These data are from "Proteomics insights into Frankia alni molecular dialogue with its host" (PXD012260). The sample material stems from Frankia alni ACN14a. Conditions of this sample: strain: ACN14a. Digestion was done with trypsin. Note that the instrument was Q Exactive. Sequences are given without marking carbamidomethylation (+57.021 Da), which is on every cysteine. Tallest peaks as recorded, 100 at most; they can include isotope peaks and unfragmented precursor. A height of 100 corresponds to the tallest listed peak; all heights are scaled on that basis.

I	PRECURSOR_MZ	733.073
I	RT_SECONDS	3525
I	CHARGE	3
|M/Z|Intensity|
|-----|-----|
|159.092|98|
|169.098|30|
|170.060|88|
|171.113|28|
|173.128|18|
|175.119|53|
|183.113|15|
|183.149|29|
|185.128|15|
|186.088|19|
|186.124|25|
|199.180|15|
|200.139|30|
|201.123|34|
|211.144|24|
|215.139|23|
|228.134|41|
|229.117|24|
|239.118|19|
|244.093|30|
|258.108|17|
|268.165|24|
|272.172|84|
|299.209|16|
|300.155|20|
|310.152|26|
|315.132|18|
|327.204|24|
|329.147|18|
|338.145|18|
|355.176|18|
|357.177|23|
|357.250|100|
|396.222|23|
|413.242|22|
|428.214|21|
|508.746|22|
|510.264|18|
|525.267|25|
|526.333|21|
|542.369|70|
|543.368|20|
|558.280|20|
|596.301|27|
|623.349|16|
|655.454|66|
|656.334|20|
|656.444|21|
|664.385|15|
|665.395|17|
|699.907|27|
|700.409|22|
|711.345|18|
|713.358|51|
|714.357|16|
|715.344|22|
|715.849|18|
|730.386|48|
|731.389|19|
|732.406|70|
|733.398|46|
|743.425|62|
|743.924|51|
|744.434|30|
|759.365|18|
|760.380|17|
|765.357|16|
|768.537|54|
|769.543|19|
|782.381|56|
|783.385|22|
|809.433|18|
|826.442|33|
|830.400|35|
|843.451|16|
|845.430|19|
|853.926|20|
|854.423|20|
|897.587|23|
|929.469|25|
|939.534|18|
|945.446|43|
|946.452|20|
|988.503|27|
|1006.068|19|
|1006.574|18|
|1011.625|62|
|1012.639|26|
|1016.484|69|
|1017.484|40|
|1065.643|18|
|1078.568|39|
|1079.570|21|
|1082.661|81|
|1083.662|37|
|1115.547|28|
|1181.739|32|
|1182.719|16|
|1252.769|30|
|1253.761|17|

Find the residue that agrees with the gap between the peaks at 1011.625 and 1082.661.
Observed difference: 71.036. Matching residue: alanine (A). Residue mass: 71.037.

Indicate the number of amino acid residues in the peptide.
Its length is 20 residues.

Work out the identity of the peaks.
357.250: y3; 542.369: y5; 655.454: y6; 768.537: y7; 897.587: y8; 1011.625: y9; 1082.661: y10; 1181.739: y11; 1252.769: y12; 1006.068: y19++; 355.176: b3; 711.345: b6; 782.381: b7; 945.446: b8; 1016.484: b9; 1115.547: b10; 1065.643: y10-NH3; 699.907: y13-NH3++; 765.357: b7-NH3; 268.165: internal-PAV; 299.209: internal-LGK; 315.132: internal-ANE; 329.147: internal-QEA; 357.177: internal-VQE; 396.222: internal-PAVQ; 413.242: internal-ELLG; 428.214: internal-AVQE; 525.267: internal-PAVQE; 596.301: internal-PAVQEA; 159.092: imm W; 543.368: y5 isotope; 700.409: y13-NH3++ isotope; 769.543: y7 isotope; 783.385: b7 isotope; 946.452: b8 isotope; 1006.574: y19++ isotope; 1017.484: b9 isotope; 1083.662: y10 isotope

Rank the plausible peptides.
WPAVQEAYAVANELLGKPIK
Estimated confidence: 99%

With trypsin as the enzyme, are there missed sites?
None.

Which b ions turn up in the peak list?
b3, b6, b7, b8, b9 and b10.